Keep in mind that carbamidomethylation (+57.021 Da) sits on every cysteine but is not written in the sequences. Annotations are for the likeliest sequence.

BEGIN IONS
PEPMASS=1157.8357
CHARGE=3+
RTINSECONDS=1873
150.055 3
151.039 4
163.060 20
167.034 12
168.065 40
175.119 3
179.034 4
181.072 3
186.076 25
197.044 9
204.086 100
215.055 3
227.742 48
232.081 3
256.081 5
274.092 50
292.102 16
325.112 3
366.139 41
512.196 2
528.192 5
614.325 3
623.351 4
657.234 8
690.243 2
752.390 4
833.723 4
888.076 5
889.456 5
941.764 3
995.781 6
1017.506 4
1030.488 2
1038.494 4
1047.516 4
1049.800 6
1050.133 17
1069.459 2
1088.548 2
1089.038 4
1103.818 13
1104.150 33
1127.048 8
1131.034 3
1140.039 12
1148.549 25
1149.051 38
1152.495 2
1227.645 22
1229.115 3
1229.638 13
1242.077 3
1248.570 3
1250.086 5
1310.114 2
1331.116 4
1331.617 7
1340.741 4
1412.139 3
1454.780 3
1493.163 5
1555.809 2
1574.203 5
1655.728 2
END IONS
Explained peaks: none made
Potential peptides: none found
Measured neutral mass: 3470.485 Da

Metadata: Digested with trypsin. The experiment used HCD for fragmentation.